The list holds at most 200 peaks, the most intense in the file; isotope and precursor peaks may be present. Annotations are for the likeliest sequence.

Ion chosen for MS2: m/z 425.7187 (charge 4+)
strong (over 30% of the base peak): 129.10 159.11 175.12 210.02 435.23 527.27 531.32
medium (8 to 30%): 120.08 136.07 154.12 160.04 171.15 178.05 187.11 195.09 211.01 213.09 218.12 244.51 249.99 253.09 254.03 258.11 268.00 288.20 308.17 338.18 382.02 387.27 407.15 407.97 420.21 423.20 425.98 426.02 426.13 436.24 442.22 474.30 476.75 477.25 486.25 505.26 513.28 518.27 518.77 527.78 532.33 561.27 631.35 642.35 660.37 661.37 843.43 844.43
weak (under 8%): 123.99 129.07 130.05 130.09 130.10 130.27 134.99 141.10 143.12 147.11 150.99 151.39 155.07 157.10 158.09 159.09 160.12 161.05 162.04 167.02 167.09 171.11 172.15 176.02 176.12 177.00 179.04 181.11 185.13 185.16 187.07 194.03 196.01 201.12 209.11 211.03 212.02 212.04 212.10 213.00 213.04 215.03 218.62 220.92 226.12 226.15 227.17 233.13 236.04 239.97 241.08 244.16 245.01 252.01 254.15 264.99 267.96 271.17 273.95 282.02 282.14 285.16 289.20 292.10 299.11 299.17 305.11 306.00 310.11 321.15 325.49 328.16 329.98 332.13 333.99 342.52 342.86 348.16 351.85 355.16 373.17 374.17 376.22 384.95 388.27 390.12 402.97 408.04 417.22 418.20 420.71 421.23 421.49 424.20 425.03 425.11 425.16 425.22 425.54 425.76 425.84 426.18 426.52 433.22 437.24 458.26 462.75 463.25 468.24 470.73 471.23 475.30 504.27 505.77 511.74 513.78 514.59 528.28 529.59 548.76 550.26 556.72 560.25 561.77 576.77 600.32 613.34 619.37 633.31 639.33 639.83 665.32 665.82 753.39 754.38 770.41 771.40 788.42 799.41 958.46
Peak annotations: 175.12: y1, 338.18: y2, 435.23: y3, 218.12: y3^2+, 550.26: y4, 639.33: y10^2+, 529.59: y13^3+, 171.11: b2, 308.17: b3, 423.20: b4, 212.10: b4^2+, 420.21: b7^2+, 476.75: b8^2+, 527.27: b9^2+, 351.85: b9^3+, 633.31: b11^2+, 158.09: y1-17, 321.15: y2-17, 417.22: y3-18, 418.20: y3-17, 843.43: y7-18, 468.24: b8-17^2+, 518.27: b9-18^2+, 143.12: a2, 310.11: GHD internal, 631.35: PYRLT internal, 136.07: immonium Y, 176.12: y1 M+1, 218.62: y3^2+ M+1, 420.71: b7^2+ M+1, 436.24: y3 M+1, 437.24: y3 M+2, 477.25: b8^2+ M+1, 518.77: b9-18^2+ M+1, 527.78: b9^2+ M+1, 528.28: b9^2+ M+2, 639.83: y10^2+ M+1, 844.43: y7-18 M+1
Interpretation: LGHDPYRLTPDPYR (confidence 0.99)
Modified residues: none; Formula: C77H114N22O22; Theoretical neutral mass: 1698.8478 Da; Matched intensity: 33%; Backbone bonds with an ion: 11 of 13; Neutral mass: 1698.846 Da; Order not fixed by the main ion series: P5-R7
Further peaks fit a co-eluting peptide: SVEGLQEGSVLR (3+), giving 187.11: b2, 288.20: y2, 373.17: b4, 387.27: y3, 474.30: y4, 486.25: b5, 531.32: y5, 660.37: y6, 788.42: y7

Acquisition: Organisms in this study: Homo sapiens and Mus musculus. Proteins were digested with trypsin. Spectra from Q Exactive.